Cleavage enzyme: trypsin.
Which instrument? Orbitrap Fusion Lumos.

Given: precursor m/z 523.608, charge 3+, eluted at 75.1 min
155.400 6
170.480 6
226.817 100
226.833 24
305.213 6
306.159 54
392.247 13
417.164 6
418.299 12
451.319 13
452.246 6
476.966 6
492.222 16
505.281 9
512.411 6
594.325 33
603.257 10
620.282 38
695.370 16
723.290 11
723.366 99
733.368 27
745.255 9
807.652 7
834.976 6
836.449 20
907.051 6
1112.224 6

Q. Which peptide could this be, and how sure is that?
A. (+304.21)-SMAEIIQADMR, 99%

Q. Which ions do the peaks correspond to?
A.
b4	723.37
y2	306.16
y5	620.28
b3	594.33
y6	733.37
b5	836.45
y4	492.22
a4	695.37
b1	392.25
y5-NH3	603.26
b2-H2O	505.28
intact tag	305.21

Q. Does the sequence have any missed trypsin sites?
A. No site was missed.

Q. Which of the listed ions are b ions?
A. b1, b3, b4 and b5.

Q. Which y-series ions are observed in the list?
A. y2, y4, y5 and y6.